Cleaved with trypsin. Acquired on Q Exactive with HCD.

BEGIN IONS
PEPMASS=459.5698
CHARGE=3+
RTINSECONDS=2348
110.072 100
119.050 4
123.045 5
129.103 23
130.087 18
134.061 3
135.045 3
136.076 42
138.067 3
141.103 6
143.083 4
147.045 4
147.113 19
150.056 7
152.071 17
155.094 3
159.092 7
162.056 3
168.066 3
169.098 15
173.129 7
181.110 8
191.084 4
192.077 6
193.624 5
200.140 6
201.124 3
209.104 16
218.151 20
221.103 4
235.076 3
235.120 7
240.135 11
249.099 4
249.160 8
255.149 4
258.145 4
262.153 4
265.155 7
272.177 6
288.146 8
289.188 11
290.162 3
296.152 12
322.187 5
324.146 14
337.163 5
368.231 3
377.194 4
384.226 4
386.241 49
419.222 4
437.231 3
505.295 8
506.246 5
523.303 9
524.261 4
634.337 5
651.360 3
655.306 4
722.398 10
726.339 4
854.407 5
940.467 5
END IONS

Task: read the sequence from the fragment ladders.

Precursor m/z 459.5698, charge 3+, neutral mass 1375.688 Da.

y ladder from the C-terminus, baseline water + proton = 19.018:
y1 147.113: +128.095 = K
y2 218.151: +71.038 = A
y3 289.188: +71.037 = A
y4 386.241: +97.053 = P
y5 523.303: +137.062 = H
y6 651.360: +128.057 = Q
y7 722.398: +71.038 = A
y9 940.467: +218.069 = tentatively A + M(+15.99), or M + S, order unknown
What remains between the final y ion and the whole peptide (MH+)? 436.23 = a gap (residues unknown)

The b-ion series, read from the N-terminus, with a start of 1.007 (one proton):
b2 324.146: +323.139 = tentatively H + W, order unknown
b3 437.231: +113.085 = L/I
b4 524.261: +87.030 = S
b5 655.306: +131.045 = M
b6 726.339: +71.033 = A
b7 854.407: +128.068 = Q

What the steps support is (323.139 Da)LSMAQHPAAK; they leave the rest open. L stands for leucine or isoleucine, which have the same mass.

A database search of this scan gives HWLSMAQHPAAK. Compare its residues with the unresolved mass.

Gap 323.139 -> HW (323.138)
The whole peptide comes to 1375.682 Da, against 1375.688 measured.

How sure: 0.99
Annotation: H immonium (110.072), y1-H2O (129.103), y1-NH3 (130.087), internal-PA-CO (141.103), internal-AA (143.083), y1 (147.113), W immonium (159.092), internal-PA (169.098), y4++ (193.624), y2-H2O (200.140), y2-NH3 (201.124), y2 (218.151), internal-HP (235.120), internal-PAA (240.135), y5++ (262.153), y3 (289.188), a2 (296.152), b2 (324.146), internal-AQH (337.163), y4-H2O (368.231), internal-HPAA (377.194), y4 (386.241), b3-H2O (419.222), b3 (437.231), b4-H2O (506.246), y5 (523.303), b4 (524.261), y6-NH3 (634.337), y6 (651.360), b5 (655.306), y7 (722.398), b6 (726.339), b7 (854.407), y9 (940.467)